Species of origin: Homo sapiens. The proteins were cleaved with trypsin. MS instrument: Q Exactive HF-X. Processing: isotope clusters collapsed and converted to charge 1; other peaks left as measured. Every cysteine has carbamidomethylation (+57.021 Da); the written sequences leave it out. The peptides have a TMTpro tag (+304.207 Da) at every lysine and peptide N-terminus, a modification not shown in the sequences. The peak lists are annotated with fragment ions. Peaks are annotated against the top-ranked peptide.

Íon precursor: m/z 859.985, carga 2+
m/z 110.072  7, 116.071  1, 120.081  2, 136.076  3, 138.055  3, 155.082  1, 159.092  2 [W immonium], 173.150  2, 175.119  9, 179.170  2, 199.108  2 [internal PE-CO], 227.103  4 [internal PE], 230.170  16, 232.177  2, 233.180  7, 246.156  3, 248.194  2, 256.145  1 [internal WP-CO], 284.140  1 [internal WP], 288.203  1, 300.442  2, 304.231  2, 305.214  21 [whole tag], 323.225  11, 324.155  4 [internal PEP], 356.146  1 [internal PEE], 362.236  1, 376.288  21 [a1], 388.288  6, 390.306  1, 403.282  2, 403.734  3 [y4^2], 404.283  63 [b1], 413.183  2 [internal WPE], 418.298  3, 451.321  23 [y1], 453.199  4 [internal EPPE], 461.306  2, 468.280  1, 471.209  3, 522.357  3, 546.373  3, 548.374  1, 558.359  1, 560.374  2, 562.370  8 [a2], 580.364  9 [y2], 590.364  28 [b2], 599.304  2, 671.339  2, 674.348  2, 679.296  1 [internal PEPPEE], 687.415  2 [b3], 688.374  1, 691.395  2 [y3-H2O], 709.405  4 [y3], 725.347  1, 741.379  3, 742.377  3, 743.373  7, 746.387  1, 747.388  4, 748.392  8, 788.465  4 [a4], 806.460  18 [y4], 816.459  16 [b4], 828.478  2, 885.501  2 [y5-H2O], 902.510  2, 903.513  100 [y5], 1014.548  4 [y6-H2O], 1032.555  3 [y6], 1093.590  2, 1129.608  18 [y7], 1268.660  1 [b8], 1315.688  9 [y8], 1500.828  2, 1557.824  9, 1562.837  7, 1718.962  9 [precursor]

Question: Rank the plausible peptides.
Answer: VWPEPPEEK
Estimated probability: 99%
Lower-ranked matches: none

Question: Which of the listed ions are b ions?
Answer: b1, b2, b3, b4 and b8.